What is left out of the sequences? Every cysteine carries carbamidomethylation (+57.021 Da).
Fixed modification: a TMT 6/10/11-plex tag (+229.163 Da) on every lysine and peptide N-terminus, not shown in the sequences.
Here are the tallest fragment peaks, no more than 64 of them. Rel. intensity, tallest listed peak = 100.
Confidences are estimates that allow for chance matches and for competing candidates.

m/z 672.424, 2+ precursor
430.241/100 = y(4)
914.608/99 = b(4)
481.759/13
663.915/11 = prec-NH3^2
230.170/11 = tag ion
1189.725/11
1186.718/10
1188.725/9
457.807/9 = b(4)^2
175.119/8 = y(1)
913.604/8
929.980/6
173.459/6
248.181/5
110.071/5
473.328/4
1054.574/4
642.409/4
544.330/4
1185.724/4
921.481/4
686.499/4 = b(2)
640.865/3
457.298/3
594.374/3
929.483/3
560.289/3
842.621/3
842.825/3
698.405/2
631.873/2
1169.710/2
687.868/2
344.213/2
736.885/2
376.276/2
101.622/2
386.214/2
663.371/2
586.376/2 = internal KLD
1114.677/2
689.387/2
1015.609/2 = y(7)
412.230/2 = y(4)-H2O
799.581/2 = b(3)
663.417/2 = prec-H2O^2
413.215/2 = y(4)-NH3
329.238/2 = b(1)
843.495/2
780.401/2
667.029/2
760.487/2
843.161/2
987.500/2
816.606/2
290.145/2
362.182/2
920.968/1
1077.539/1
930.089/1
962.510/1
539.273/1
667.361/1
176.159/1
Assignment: VKLDPTGR - 98%
Chemical formula: C54[13C]8H108N14[15N]2O16; Theoretical neutral mass: 1342.8338 Da; Matched intensity: 60%; Backbone bonds with an ion: 5 of 7; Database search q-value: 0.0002; Organism: Homo sapiens; Precursor neutral mass: 1342.833 Da

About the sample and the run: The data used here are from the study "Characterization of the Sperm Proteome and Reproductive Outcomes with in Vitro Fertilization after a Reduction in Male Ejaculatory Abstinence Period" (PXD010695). The sample was obtained from Homo sapiens. Conditions of this sample: material: sperm from semen; clinical group: normal. Cleaved with trypsin. MS/MS on Orbitrap Fusion, fragmentation by HCD.